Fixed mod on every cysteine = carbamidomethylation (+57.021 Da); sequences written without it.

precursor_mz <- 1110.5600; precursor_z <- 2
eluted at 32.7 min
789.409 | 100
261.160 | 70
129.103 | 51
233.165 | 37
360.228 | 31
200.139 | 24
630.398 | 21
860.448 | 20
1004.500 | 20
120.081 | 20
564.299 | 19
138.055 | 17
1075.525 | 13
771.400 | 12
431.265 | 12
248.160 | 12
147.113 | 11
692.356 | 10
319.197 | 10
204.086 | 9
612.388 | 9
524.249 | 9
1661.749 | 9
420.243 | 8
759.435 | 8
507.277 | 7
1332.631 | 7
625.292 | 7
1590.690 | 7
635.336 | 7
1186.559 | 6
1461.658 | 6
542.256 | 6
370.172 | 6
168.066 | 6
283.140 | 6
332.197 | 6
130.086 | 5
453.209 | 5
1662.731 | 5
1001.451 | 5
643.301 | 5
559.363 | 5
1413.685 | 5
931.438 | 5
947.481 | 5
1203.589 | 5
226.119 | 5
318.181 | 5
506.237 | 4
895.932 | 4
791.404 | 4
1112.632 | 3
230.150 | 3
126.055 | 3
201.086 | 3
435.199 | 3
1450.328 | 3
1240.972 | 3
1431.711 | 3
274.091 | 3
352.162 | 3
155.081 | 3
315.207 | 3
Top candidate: FLVAKAEEEQAGSAPGAGSTATK, secure
Elemental formula: C95H154N26O35
Calculated monoisotopic mass: 2219.1070 Da
Share of listed intensity explained: 79%
Bond coverage: 20 of 22
Organism: Homo sapiens
Labelled peaks: 147.11 [y1+], 248.16 [y2+], 319.20 [y3+], 420.24 [y4+], 507.28 [y5+], 564.30 [y6+], 635.34 [y7+], 692.36 [y8+], 789.41 [y9+], 860.45 [y10+], 947.48 [y11+], 1004.50 [y12+], 1203.59 [y14+], 1332.63 [y15+], 1661.75 [y18+], 261.16 [b2+], 360.23 [b3+], 431.27 [b4+], 559.36 [b5+], 630.40 [b6+], 759.44 [b7+], 1431.71 [b14+], 129.10 [y1-H2O+], 130.09 [y1-NH3+], 230.15 [y2-H2O+], 771.40 [y9-H2O+], 1186.56 [y14-NH3+], 612.39 [b6-H2O+], 233.17 [a2+], 155.08 [internal PG], 200.14 [internal AK], 201.09 [internal AE], 226.12 [internal APG], 283.14 [internal PGAG], 370.17 [internal PGAGS], 120.08 [F immonium]

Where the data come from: Sample source (organism): Homo sapiens. Sample details: material: peripheral blood mononuclear cells; treatment: untreated control; extract: cytoplasmic proteins; method: LC-MS/MS, Q Exactive. The protein sample was treated with trypsin for digestion. These are HCD spectra.